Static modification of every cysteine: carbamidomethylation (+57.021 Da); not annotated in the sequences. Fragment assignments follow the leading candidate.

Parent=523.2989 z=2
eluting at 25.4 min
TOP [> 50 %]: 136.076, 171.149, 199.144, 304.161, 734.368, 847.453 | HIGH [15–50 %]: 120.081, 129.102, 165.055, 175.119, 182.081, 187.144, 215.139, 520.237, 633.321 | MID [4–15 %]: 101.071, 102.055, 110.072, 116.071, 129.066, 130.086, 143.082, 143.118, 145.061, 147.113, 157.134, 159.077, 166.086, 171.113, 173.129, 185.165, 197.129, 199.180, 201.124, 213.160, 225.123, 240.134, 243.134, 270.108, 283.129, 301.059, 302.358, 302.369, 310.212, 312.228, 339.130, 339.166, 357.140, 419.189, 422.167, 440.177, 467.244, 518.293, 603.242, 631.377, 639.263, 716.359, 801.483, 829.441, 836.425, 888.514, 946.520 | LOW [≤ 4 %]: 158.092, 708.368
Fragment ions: 102.06 (E immonium); 158.09 (y1-17); 171.15 (a2); 175.12 (y1); 185.17 (int(VI-28)); 187.14 (int(IT-28)); 197.13 (int(IT-18)); 199.14 (b2); 213.16 (int(VI)); 215.14 (int(IT)); 304.16 (y2); 312.23 (b3); 419.19 (y3); 520.24 (y4); 633.32 (y5); 716.36 (y6-18); 734.37 (y6); 829.44 (y7-18); 847.45 (y7); 946.52 (y8)
Rank 1: VVITLTDER
Probability correct: 99%
Not ruled out: none in contention
Modifications: none; Chemical formula: C45H80N12O16; Monoisotopic mass: 1044.5815 Da; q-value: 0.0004; From protein: 6-phosphogluconolactonase (pgl, Q5ZYF5); Residues: 67-75; Organism: Legionella pneumophila; Neutral mass: 1044.583 Da; Order taken from the database: none

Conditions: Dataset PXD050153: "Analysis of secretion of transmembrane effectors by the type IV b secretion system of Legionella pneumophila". The material is from Legionella pneumophila. Proteolysis was carried out with trypsin. Run on Q Exactive, fragmented with HCD.